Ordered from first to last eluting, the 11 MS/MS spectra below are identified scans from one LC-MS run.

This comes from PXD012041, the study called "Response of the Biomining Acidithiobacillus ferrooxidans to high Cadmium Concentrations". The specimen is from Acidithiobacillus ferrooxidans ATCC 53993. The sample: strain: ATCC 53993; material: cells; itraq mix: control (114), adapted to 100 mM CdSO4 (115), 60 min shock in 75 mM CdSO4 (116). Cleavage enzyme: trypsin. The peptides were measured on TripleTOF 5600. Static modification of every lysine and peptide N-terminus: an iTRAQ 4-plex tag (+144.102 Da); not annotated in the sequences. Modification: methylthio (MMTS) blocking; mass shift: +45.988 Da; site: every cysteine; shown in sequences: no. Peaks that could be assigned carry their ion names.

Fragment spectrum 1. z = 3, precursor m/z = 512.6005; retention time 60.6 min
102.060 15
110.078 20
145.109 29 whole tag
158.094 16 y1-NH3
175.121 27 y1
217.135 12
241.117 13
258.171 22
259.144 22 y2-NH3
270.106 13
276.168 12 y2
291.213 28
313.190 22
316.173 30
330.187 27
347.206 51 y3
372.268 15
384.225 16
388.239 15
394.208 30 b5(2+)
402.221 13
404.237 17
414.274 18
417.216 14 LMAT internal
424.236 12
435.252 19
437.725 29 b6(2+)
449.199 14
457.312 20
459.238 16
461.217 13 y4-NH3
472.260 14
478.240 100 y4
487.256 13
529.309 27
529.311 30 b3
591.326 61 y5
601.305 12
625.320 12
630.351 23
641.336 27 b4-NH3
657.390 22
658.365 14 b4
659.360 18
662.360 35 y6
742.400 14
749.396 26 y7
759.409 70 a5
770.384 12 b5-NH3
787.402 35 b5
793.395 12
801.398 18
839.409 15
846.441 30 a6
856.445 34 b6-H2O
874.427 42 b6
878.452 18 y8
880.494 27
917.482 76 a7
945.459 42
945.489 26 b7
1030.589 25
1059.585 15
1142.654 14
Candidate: IRDEESALMATR [high]
Molecular formula: C60[13C]3H110N19[15N]O22S

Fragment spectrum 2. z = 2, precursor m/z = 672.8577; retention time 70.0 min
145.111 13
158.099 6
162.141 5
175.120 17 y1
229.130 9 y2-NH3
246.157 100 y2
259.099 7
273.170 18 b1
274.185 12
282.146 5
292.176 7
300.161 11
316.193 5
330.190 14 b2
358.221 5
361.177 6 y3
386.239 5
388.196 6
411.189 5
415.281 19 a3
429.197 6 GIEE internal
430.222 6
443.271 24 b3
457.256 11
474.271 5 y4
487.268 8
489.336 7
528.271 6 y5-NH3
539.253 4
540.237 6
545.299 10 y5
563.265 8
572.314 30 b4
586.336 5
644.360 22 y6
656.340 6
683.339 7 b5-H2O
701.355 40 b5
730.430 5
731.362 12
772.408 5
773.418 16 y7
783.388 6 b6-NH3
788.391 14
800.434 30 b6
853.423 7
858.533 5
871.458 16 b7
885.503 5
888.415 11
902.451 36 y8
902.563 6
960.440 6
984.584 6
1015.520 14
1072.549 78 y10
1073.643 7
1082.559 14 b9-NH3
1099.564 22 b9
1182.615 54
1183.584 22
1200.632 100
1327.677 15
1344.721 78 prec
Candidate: QGIEEVALDAR [high]
Molecular formula: C54[13C]3H97N16[15N]O20

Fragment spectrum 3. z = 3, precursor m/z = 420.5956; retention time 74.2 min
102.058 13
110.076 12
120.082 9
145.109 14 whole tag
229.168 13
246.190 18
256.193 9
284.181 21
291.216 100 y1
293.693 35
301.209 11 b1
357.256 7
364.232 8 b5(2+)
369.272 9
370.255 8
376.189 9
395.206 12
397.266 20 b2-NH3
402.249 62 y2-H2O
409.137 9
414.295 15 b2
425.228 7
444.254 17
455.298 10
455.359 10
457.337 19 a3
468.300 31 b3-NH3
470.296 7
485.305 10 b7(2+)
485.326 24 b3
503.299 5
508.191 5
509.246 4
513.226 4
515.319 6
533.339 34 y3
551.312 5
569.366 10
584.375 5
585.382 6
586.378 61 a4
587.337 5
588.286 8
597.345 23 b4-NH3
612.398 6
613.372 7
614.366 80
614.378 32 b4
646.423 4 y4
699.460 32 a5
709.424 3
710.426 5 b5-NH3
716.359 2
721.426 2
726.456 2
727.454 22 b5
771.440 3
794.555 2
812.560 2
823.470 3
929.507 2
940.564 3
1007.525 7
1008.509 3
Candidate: RLAELLEK [high]
Molecular formula: C51[13C]6H102N14[15N]2O15

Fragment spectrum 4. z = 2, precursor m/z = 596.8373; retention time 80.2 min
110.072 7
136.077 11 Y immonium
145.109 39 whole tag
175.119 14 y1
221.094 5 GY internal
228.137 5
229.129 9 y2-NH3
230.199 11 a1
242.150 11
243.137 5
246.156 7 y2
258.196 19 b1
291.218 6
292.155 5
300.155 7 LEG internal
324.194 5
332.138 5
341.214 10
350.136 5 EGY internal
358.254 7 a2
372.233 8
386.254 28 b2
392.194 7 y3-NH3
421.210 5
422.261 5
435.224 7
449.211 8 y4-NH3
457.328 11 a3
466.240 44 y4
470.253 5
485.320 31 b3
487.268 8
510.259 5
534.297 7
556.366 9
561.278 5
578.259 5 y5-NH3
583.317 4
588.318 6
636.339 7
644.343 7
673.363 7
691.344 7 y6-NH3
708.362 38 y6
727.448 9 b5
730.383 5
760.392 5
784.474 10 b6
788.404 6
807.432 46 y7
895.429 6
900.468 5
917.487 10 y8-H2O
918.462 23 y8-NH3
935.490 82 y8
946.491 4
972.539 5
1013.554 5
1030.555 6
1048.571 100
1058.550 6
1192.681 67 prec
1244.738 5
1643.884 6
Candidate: IQVLEGYAR [high]
Molecular formula: C51[13C]3H89N14[15N]O15

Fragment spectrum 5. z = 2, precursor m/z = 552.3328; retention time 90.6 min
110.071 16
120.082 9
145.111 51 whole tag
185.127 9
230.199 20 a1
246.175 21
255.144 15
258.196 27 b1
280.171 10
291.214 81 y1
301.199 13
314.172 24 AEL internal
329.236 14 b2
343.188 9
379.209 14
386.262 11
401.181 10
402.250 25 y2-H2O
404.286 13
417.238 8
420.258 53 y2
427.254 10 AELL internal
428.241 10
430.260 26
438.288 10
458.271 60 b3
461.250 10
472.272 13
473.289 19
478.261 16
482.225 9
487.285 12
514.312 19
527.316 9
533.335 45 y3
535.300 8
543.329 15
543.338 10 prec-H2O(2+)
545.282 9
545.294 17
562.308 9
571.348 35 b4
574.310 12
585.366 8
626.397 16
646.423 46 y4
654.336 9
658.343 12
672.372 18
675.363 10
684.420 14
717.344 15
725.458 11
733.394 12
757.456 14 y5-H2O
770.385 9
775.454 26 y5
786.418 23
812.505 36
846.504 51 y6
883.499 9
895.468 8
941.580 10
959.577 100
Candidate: LAELLEK [fairly high]
Molecular formula: C45[13C]6H90N10[15N]2O14

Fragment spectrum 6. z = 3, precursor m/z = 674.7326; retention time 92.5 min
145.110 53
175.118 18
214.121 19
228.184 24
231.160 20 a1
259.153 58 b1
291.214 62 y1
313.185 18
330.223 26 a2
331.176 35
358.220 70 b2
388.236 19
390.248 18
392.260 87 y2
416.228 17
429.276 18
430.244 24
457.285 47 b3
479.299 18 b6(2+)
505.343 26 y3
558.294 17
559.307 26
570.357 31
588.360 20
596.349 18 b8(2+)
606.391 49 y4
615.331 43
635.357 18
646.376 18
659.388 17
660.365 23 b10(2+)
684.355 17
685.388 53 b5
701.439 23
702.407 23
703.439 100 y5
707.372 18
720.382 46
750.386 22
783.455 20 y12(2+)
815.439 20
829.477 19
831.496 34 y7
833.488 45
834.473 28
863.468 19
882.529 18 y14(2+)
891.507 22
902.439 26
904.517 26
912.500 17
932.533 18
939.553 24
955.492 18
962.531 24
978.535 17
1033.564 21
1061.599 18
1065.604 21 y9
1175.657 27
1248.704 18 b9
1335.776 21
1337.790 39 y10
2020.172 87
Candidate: NVVLDKSFGAPTITK [high]
Molecular formula: C84[13C]9H156N21[15N]3O25

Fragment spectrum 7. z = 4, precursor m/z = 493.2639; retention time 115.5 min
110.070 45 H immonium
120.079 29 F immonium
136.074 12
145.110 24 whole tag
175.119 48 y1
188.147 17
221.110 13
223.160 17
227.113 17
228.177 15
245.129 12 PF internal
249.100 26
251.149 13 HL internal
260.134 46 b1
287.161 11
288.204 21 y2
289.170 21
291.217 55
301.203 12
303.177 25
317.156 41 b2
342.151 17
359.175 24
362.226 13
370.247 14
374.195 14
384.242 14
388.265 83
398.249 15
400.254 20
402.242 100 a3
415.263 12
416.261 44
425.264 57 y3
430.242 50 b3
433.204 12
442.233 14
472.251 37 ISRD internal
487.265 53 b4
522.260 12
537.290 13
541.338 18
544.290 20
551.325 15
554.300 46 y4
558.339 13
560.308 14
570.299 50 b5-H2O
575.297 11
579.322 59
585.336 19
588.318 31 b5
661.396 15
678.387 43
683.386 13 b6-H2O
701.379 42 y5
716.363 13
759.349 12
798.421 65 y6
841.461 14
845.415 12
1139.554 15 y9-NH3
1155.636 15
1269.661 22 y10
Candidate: DGLGTLISRDPFEHLR [high]
Molecular formula: C84[13C]3H140N25[15N]O26

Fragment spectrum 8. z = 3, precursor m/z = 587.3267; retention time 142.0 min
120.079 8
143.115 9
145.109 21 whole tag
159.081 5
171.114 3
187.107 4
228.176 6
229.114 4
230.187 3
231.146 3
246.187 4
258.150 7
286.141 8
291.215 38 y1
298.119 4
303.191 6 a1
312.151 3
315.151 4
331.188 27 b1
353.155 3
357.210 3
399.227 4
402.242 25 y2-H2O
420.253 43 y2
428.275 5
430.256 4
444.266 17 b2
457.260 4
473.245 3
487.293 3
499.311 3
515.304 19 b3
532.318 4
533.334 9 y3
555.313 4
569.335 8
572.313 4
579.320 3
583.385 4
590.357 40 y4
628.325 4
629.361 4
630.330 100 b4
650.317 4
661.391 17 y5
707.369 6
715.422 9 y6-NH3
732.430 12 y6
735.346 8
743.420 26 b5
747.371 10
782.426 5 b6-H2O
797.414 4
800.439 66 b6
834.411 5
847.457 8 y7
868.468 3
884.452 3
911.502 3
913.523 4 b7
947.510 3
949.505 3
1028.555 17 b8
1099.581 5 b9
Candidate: WLADLGLDAAGIEK [high]
Molecular formula: C75[13C]6H130N18[15N]2O23

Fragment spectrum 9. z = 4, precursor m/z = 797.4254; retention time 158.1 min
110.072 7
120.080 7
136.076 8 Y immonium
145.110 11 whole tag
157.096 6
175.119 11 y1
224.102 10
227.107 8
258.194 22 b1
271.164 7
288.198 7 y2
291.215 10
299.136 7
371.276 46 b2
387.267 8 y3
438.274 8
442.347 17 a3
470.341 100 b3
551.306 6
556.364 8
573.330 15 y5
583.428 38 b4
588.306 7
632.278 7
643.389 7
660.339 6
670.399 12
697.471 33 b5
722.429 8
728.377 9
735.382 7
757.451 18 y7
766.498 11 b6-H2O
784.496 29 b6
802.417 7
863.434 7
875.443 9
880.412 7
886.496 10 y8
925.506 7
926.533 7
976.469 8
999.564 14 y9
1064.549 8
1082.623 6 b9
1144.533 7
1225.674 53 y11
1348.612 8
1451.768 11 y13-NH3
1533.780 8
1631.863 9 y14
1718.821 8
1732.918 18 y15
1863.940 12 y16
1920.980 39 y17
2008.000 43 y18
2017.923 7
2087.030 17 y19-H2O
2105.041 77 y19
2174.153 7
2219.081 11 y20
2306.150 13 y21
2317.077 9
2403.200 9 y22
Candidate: LLVINSPSNPSGMTYSRPELEALGEVLR [high]
Molecular formula: C137[13C]3H232N37[15N]O44S

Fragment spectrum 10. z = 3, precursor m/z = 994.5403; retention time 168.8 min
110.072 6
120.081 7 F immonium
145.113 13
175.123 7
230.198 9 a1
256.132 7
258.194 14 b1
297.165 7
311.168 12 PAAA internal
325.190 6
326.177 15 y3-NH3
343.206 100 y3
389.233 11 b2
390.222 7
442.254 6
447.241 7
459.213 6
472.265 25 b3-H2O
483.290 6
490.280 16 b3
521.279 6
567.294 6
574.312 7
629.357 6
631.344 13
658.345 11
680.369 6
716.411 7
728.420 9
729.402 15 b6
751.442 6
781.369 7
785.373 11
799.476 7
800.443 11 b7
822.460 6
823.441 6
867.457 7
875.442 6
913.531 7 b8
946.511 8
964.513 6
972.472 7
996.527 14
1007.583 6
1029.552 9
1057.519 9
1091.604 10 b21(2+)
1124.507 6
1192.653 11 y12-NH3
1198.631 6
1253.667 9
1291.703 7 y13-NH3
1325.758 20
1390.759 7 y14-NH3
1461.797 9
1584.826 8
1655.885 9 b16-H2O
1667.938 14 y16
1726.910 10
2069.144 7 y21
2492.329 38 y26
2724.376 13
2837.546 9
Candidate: IMTPAAALAAGSDFLVVGRPVTAAVDPAR [fairly high]
Molecular formula: C130[13C]3H221N36[15N]O38S

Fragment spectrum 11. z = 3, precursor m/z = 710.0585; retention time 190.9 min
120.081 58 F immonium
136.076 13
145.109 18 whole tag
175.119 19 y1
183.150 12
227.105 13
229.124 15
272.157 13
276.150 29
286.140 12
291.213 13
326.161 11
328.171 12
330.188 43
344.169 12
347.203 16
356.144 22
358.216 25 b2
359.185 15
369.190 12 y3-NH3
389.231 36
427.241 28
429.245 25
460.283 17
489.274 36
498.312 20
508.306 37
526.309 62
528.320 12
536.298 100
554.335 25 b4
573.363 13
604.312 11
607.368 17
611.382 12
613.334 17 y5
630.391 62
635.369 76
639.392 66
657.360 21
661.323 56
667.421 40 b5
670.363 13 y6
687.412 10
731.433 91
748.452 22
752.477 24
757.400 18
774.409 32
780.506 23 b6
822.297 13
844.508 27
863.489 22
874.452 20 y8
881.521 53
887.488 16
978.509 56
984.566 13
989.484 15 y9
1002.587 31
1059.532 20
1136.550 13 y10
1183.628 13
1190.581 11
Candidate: VNPVLLVIFDGFGLNPNR [fairly high]
Molecular formula: C97[13C]3H158N25[15N]O25
Looks chimeric with: MLFVLDDFGTLTGLITAR/3 at m/z 709.73, with 347.203 y3; 389.231 b2; 460.283 y4; 536.298 b3; 630.391 y6; 635.369 b4; 748.452 b5; 978.509 b7; 1002.587 y10